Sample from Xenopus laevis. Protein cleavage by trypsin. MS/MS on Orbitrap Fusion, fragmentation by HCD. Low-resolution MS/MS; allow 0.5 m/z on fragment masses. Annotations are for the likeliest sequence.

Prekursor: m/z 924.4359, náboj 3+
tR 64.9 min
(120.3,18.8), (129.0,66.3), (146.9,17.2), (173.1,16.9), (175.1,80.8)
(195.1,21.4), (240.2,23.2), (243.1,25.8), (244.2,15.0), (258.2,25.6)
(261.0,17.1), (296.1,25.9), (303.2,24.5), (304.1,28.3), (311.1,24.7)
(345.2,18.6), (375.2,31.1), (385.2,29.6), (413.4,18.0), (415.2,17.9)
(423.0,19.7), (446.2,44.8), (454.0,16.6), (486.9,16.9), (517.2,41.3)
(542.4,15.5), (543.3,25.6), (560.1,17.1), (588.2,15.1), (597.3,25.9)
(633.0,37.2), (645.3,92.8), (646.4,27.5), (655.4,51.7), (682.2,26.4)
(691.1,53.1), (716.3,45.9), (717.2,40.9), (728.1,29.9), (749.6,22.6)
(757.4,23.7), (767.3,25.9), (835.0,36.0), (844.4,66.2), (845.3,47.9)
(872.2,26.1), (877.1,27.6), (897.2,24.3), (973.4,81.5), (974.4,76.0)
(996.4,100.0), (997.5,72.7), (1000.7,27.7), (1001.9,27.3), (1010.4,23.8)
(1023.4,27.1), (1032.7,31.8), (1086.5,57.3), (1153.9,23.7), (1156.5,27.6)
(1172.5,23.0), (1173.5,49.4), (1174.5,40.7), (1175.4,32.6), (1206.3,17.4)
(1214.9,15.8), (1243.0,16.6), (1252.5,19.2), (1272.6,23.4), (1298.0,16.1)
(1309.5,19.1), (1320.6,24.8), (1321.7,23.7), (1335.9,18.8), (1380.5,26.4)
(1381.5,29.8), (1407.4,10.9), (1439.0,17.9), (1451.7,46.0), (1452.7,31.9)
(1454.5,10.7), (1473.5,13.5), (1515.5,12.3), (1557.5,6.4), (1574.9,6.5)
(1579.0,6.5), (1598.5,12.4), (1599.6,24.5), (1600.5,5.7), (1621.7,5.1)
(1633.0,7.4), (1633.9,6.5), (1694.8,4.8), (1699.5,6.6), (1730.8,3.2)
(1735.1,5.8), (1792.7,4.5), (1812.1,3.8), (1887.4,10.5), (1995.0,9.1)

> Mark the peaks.
175.1 (y1 +R); 304.1 (y2 +E); 375.2 (y3 +A); 446.2 (y4 +A); 517.2 (y5 +A); 645.3 (y6 +Q); 716.3 (y7 +A); 844.4 (y8 +Q); 423.0 (y8^2); 973.4 (y9 +E); 1086.5 (y10 +L); 1173.5 (y11 +S); 1320.6 (y12 +F); 757.4 (y22^3); 261.0 (b2 +ME); 560.1 (b5 +EIG); 345.2 (b6^2 +E); 996.4 (b9 +HVA); 1309.5 (b12 +PSE); 655.4 (b12^2); 1380.5 (b13 +A); 691.1 (b13^2); 1451.7 (b14 +A); 1156.5 (y11-17); 1574.9 (y15-17); 646.4 (y6 M+1); 997.5 (b9 M+1); 1174.5 (y11 M+1); 1321.7 (y12 M+1); 1452.7 (b14 M+1)

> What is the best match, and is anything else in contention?
1. MEEIGEHVAPSEAAFSLEQAQAAAER	confident

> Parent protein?
Multifunctional protein CAD (cad.L, A0A8J1KQN7), residues 526 to 551; it is shared, with other genes numbering 1.

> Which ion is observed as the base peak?
Peak m/z 996.4 -> b9: the first 9 residues (MEEIGEHVA), charge 1+.

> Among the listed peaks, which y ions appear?
y1, y2, y3, y4, y5, y6, y7, y8, y9, y10, y11, y12 and y22.

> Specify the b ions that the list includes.
b2, b5, b6, b9, b12, b13 and b14.